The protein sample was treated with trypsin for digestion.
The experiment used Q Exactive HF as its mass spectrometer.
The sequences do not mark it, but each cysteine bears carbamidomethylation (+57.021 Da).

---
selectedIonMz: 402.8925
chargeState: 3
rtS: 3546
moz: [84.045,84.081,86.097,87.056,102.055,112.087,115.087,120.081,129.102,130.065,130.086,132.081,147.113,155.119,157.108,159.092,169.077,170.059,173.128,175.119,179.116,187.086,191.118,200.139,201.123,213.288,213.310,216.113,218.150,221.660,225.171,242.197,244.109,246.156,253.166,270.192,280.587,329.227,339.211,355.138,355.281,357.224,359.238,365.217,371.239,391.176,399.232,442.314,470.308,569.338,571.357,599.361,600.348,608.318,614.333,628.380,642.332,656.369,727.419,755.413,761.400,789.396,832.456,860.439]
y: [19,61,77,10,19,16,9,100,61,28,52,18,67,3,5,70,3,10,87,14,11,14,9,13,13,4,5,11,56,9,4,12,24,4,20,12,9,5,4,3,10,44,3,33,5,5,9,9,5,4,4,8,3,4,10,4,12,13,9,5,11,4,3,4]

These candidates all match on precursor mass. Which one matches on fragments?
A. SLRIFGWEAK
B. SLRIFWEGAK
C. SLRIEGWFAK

C
b and y ions matched in the spectrum: 6 for A, 6 for B and 9 for C.

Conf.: 0.99
Fragment ions:
y1: 147.11
y2: 218.15
y3: 365.22
y5: 608.32
b2: 201.12
b3: 357.22
b3 2+: 179.12
b4: 470.31
b6: 656.37
y1-H2O: 129.10
y1-NH3: 130.09
y2-H2O: 200.14
b3-H2O: 339.21
a2: 173.13
a3: 329.23
a4: 442.31
a6: 628.38
int(GW-CO): 216.11
int(LR-CO): 242.20
int(GW): 244.11
int(LR): 270.19
int(GWF): 391.18
int(RIE): 399.23
immonium E-H2O: 84.05
immonium K-NH3: 84.08
immonium L/I: 86.10
immonium E: 102.06
immonium R-NH3: 112.09
immonium F: 120.08
immonium W: 159.09